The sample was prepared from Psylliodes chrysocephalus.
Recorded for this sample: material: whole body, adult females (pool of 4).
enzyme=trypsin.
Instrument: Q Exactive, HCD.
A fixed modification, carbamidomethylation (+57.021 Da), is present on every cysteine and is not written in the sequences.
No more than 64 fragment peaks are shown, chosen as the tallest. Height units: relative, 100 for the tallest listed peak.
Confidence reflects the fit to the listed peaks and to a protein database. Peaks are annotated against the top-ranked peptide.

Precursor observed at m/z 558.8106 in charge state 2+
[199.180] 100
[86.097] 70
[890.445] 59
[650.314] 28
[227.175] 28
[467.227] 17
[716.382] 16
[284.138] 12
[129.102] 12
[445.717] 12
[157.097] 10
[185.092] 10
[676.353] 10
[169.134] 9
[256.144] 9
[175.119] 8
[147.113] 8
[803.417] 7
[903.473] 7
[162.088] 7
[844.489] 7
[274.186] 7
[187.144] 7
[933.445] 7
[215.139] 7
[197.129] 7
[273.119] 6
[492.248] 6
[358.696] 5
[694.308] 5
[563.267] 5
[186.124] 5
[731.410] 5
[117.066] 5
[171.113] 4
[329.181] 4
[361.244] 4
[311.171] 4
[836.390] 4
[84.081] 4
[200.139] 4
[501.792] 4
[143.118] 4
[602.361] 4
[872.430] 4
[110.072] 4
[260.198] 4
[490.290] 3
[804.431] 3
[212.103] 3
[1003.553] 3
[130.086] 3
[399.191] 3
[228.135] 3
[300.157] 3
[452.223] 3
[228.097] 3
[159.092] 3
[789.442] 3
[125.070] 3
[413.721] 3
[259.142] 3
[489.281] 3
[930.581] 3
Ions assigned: 84.081 -> immonium K-NH3 | 86.097 -> immonium L/I | 129.102 -> y1-H2O+ | 130.086 -> y1-NH3+ | 147.113 -> y1+ | 157.097 -> int. SP-CO | 185.092 -> int. SP | 199.180 -> a2+ | 227.175 -> b2+ | 260.198 -> y2+ | 358.696 -> y6++ | 361.244 -> y3+ | 490.290 -> y4+ | 716.382 -> y6+ | 803.417 -> y7+ | 872.430 -> y8-H2O+ | 890.445 -> y8+
ID: LISSPEETLK [99%]
Mods: none
Calculated monoisotopic mass: 1115.6074 Da
Explained intensity: 55%
Backbone bonds with an ion: 7 of 9
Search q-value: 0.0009
Protein: Trehalose 6-phosphate phosphatase (PSYICH_LOCUS522, A0A9P0G3K2)
Residues: 249-258
Taxon: Psylliodes chrysocephalus
Order not fixed by the main ion series: P5-E6
Another precursor seems to contribute: LTNIITEEGK (2+, m/z 559.31): 215.139 -> b2+ | 329.181 -> b3+ | 563.267 -> y5+ | 676.353 -> y6+ | 903.473 -> y8+